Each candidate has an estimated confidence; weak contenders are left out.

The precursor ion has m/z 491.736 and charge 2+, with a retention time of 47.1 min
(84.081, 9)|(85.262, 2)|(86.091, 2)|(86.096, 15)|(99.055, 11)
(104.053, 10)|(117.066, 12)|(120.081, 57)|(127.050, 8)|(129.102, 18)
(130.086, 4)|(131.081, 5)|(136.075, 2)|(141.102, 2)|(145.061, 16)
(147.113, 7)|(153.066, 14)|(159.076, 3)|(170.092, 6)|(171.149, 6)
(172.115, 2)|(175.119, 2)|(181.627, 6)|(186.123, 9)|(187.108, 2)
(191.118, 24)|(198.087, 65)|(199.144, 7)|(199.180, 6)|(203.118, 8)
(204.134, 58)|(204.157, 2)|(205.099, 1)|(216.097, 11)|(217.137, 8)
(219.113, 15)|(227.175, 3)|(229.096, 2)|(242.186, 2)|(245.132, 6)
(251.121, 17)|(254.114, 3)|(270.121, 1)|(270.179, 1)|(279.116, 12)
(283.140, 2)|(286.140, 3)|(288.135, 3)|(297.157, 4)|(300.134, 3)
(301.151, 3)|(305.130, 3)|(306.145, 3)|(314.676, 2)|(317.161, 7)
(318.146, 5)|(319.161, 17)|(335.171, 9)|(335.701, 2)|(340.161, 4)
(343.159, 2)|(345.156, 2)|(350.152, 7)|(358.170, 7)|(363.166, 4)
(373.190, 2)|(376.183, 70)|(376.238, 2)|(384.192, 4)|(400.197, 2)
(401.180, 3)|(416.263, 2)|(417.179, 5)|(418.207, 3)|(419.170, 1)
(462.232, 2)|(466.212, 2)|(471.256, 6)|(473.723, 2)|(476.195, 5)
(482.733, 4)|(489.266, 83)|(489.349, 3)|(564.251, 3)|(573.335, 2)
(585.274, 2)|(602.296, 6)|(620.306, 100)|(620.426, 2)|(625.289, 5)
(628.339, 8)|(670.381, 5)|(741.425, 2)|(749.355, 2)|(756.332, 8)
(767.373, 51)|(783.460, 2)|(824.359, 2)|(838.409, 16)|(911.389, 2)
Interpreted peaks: 147.113 = y1; 204.134 = y2; 319.161 = y3; 376.183 = y4; 489.266 = y5; 620.306 = y6; 767.373 = y7; 384.192 = y7^2; 838.409 = y8; 145.061 = b2; 216.097 = b3; 363.166 = b4; 129.102 = y1-H2O; 130.086 = y1-NH3; 186.123 = y2-H2O; 187.108 = y2-NH3; 301.151 = y3-H2O; 358.170 = y4-H2O; 471.256 = y5-H2O; 602.296 = y6-H2O; 127.050 = b2-H2O; 198.087 = b3-H2O; 345.156 = b4-H2O; 476.195 = b5-H2O; 117.066 = a2; 335.171 = a4; 482.733 = precursor-H2O^2; 131.081 = SA-CO internal; 159.076 = SA internal; 191.118 = AF-CO internal; 217.137 = MI-CO internal; 219.113 = AF internal; 245.132 = MI internal; 251.121 = FM-CO internal; 279.116 = FM internal; 286.140 = IGD internal; 288.135 = SAF-H2O internal; 306.145 = SAF internal; 343.159 = IGDG internal; 350.152 = AFM internal; 417.179 = MIGD internal; 84.081 = immonium K-NH3; 86.096 = immonium L/I; 104.053 = immonium M; 120.081 = immonium F
Peptide: GSAFMIGDGK, secure
Modifications: none; Formula: C42H67N11O14S; Explained intensity: 81%; Backbone bonds with an ion: 8 of 9; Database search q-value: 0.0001; Peptide ends: one end was not made by the enzyme; Residues the ladder does not order: G1-S2

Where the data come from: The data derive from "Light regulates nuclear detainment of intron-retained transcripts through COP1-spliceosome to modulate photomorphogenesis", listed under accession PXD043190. Taxonomy: Arabidopsis thaliana. Sample conditions: genotype: DCS1 overexpression (YFP tag); treatment: immunoprecipitation bait DCS1 (YFP tag). The protease here was trypsin. Mass spectrometer: Orbitrap Fusion. Fragmentation method: HCD.